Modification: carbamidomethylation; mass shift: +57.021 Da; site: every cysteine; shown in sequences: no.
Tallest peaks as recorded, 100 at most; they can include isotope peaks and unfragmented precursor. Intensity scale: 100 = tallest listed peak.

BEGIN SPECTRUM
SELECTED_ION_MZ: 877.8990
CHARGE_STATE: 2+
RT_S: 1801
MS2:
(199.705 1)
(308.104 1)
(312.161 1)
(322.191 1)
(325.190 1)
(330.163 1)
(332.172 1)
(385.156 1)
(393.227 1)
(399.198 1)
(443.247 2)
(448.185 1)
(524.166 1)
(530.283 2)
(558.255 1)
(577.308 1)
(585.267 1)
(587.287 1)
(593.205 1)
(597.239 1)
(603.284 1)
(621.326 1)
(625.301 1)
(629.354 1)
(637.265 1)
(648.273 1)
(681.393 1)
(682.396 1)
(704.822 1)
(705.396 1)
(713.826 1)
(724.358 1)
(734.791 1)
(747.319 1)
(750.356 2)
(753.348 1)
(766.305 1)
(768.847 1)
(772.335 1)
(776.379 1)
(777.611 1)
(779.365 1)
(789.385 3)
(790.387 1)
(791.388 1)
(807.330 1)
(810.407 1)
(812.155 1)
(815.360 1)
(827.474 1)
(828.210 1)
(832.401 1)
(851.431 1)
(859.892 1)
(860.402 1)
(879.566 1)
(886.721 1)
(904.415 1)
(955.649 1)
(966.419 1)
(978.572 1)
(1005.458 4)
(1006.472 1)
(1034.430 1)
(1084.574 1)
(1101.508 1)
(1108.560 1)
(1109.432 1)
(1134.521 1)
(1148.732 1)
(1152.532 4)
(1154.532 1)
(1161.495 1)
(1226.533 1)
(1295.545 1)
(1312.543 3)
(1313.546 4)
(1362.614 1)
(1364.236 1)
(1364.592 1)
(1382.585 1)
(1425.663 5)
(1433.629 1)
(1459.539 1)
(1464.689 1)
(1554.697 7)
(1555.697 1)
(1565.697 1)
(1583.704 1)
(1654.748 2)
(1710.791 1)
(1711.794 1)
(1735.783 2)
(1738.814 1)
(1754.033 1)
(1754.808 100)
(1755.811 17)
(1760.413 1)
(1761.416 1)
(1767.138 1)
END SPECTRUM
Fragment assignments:
* 322.191 = y2
* 393.227 = y3
* 530.283 = y4
* 629.354 = y5
* 789.385 = y6
* 904.415 = y7
* 1005.458 = y8
* 1152.532 = y9
* 1312.543 = y10
* 1425.663 = y11
* 1554.697 = y12
* 330.163 = b3
* 443.247 = b4
* 603.284 = b5
* 750.356 = b6
* 966.419 = b8
* 1362.614 = b11
* 1433.629 = b12
* 1134.521 = y9-18
* 1295.545 = y10-17
* 648.273 = y10-17^2
* 704.822 = y11-17^2
* 768.847 = y12-18^2
* 312.161 = b3-18
* 585.267 = b5-18
* 1754.808 = precursor
* 790.387 = y6 isotope
* 1313.546 = y10 isotope
* 1555.697 = y12 isotope
* 1755.811 = precursor isotope
Proposed peptides:
#1 TVELCFTDCVHAFR (0.99)
Modified residues: only the fixed ones
Formula: C76H115N21O23S2
Monoisotopic mass: 1753.7916 Da
Precursor mass error: -4.7 ppm
Bond coverage: 11 of 13
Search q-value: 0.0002
Protein match: Mitochondrial import inner membrane translocase subunit (L914_21010, W2FLK8)
Protein positions: 29-42

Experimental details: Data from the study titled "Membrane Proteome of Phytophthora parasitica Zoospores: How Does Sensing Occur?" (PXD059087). The sample was prepared from Phytophthora nicotianae. Sample details: material: zoospore flagella membrane fraction; time: zoospore stage; medium: V8 liquid medium, then 2% water agar for 7 days, zoospores released in water; extract: membrane-enriched (Mem-PER), SDS-PAGE gel band in-gel tryptic digest. Proteolysis was carried out with trypsin. Acquisition was done on timsTOF Pro.